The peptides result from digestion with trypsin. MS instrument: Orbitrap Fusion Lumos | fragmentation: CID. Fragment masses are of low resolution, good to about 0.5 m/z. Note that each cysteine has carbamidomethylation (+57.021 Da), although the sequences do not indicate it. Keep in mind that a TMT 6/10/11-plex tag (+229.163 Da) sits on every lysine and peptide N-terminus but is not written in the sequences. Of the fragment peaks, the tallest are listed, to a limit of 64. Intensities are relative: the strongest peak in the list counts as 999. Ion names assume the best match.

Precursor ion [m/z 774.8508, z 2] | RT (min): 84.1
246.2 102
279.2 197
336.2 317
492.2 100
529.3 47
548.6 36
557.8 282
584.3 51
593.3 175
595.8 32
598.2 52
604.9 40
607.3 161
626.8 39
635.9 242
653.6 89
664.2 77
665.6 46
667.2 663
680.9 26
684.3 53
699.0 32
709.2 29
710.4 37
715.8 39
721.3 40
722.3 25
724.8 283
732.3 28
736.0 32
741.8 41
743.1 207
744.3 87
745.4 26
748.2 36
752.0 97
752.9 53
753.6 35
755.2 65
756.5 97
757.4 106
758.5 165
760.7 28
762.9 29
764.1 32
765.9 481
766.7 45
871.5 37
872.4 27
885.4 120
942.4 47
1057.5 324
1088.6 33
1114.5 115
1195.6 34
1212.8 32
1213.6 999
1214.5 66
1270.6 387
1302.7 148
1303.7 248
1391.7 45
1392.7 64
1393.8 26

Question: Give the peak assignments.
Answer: 279.2 -> y2 +PY; 336.2 -> y3 +G; 492.2 -> y5 +GV; 607.3 -> y6 +D; 757.4 -> b4; 885.4 -> b5 +Q; 942.4 -> b6 +G; 1057.5 -> b7 +D; 1114.5 -> b8 +G; 557.8 -> b8++; 1213.6 -> b9 +V; 1270.6 -> b10 +G; 635.9 -> b10++; 1195.6 -> b9-H2O; 765.9 -> prec-H2O++; 1214.5 -> b9 iso1

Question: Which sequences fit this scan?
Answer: HTCEQGDGVGPY, firm

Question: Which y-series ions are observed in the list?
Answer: y2, y3, y5 and y6.